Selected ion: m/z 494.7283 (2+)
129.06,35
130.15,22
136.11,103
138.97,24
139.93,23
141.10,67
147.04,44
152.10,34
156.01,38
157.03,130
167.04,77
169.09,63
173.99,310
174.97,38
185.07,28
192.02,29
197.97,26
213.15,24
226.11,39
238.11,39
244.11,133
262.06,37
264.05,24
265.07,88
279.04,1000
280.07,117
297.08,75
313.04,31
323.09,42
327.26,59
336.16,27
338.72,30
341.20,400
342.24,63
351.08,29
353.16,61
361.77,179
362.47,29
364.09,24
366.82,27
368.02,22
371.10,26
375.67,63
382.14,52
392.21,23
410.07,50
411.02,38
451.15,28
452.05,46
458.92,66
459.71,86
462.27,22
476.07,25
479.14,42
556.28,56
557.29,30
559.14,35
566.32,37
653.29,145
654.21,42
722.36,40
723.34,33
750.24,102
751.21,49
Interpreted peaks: y1 147.04, y2 244.11, y3 341.20, y5 556.28, y5++ 279.04, y6 653.29, b2 169.09, b3 336.16, y1-H2O 129.06, y2-H2O 226.11, y7-H3PO4 722.36, y7-H3PO4++ 361.77, b3-H3PO4 238.11, a2 141.10, y6 13C 654.21
Candidate peptides:
* APS[+79.9663]PSQPPK, probability 99%
Modified residues: phosphorylation on S3
Mass error: -0.6 ppm
Matched intensity: 48%
Source protein: Sister chromatid cohesion protein PDS5 homolog B (Pds5b, Q4VA53)
Position in protein: 1379-1387
Measured neutral mass: 987.442 Da

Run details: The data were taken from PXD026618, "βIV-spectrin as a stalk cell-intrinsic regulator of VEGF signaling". Sample organism: Mus musculus. Instrument of acquisition: Orbitrap Fusion Lumos. MS2 resolution: low (0.5 m/z tolerance).